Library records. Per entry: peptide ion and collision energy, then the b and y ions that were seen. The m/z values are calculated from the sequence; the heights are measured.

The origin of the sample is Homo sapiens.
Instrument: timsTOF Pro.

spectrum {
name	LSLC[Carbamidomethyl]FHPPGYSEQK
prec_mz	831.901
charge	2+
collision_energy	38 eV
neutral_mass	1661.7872
| Peak m/z | RelativeIntensity | Annotation |
| ---: | ---: | ---: |
| 905.436 | 999 | y8 |
| 711.331 | 839 | y6 |
| 275.171 | 740 | y2 |
| 758.365 | 703 | b6 |
| 491.246 | 654 | y4 |
| 1042.495 | 345 | y9 |
| 474.238 | 333 | b4 |
| 654.309 | 308 | y5 |
| 808.384 | 308 | y7 |
| 1259.588 | 284 | b11 |
| 1349.594 | 284 | y11 |
| 855.418 | 259 | b7 |
| 621.307 | 247 | b5 |
| 404.214 | 136 | y3 |
}

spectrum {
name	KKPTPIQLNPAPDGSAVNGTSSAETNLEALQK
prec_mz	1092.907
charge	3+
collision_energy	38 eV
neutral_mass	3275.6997
| Peak m/z | RelativeIntensity | Annotation |
| ---: | ---: | ---: |
| 815.462 | 999 | y7 |
| 1045.552 | 775 | y9 |
| 1045.006 | 701 | y21++ |
| 916.510 | 597 | y8 |
| 914.999 | 477 | b18++ |
| 665.434 | 447 | b6 |
| 1117.673 | 388 | b10 |
| 459.293 | 179 | y4 |
| 1080.524 | 149 | y22++ |
}

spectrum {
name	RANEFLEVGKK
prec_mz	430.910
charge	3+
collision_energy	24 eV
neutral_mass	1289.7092
| Peak m/z | RelativeIntensity | Annotation |
| ---: | ---: | ---: |
| 471.231 | 999 | b4 |
| 342.188 | 854 | b3 |
| 332.229 | 598 | y3 |
| 618.299 | 505 | b5 |
| 430.717 | 482 | b7++ |
| 228.146 | 418 | b2 |
| 673.424 | 378 | y6 |
| 431.298 | 360 | y4 |
| 560.340 | 250 | y5 |
| 275.208 | 197 | y2 |
| 731.383 | 151 | b6 |
| 820.493 | 87 | y7 |
}

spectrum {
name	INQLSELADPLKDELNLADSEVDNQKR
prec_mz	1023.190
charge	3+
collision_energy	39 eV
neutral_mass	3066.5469
| Peak m/z | RelativeIntensity | Annotation |
| ---: | ---: | ---: |
| 488.246 | 999 | y8++ |
| 581.278 | 861 | y10++ |
| 783.904 | 563 | b14++ |
| 759.411 | 531 | y6 |
| 869.473 | 500 | b8 |
| 1042.535 | 446 | y18++ |
| 356.193 | 340 | b3 |
| 1300.146 | 319 | y23++ |
| 545.315 | 308 | y4 |
| 840.446 | 255 | b15++ |
| 954.010 | 255 | b17++ |
| 984.500 | 255 | b9 |
| 303.214 | 244 | y2 |
| 431.272 | 213 | y3 |
| 1161.549 | 149 | y10 |
| 897.468 | 128 | b16++ |
| 660.342 | 106 | y5 |
}

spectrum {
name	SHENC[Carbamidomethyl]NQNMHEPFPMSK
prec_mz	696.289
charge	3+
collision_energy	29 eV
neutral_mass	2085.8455
| Peak m/z | RelativeIntensity | Annotation |
| ---: | ---: | ---: |
| 626.733 | 999 | b10++ |
| 462.238 | 894 | y4 |
| 558.203 | 880 | b9++ |
| 931.885 | 855 | y15++ |
| 365.185 | 815 | y3 |
| 739.780 | 736 | b12++ |
| 691.254 | 710 | b11++ |
| 972.461 | 683 | y8 |
| 354.141 | 644 | b3 |
| 225.098 | 552 | b2 |
| 927.361 | 552 | b15++ |
| 730.326 | 539 | y12++ |
| 552.254 | 473 | y9++ |
| 486.734 | 421 | y8++ |
| 813.315 | 342 | b13++ |
| 970.877 | 315 | b16++ |
| 742.257 | 302 | b6 |
| 468.184 | 276 | b4 |
| 984.359 | 158 | b8 |
| 835.402 | 145 | y7 |
| 867.363 | 145 | y14++ |
| 870.316 | 145 | b7 |
| 609.307 | 131 | y5 |
| 706.359 | 131 | y6 |
| 1115.399 | 131 | b9 |
}